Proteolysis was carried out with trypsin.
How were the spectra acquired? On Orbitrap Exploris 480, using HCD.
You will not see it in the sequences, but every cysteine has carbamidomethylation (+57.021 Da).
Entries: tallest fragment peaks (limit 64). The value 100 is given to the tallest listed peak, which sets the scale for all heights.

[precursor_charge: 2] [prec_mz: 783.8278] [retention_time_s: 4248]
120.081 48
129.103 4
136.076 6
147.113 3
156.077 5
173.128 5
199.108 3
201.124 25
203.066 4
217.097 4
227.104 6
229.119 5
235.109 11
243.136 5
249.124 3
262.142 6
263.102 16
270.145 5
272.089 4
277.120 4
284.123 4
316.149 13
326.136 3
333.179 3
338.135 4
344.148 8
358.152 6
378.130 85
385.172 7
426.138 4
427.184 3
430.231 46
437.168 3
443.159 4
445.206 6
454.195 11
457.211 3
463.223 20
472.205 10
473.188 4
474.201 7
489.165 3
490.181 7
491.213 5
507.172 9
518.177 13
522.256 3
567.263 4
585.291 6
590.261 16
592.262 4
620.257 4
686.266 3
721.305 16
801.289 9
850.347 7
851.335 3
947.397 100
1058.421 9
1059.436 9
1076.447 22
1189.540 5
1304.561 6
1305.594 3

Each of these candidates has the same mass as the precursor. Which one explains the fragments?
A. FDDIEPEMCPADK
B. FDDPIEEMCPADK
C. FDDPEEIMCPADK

Answer: A
Match counts for b and y ions: 16 for A, 11 for B and 10 for C.

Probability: 0.99
Fragment matches: y1 = 147.11; y2 = 262.14; y3 = 333.18; y4 = 430.23; y5 = 590.26; y6 = 721.31; y7 = 850.35; y8 = 947.40; y8^2+ = 474.20; y9 = 1076.45; y10 = 1189.54; y11 = 1304.56; b2 = 263.10; b3 = 378.13; b4 = 491.21; b5 = 620.26; y1-H2O = 129.10; y3-NH3 = 316.15; y9-H2O = 1058.42; a2 = 235.11; a4 = 463.22; a5 = 592.26; EP-CO internal = 199.11; DI-CO internal = 201.12; EP internal = 227.10; DI internal = 229.12; IE internal = 243.14; PAD internal = 284.12; DDI internal = 344.15; DDIE internal = 473.19; PEMC internal = 518.18; PEMCPA internal = 686.27; imm(F) = 120.08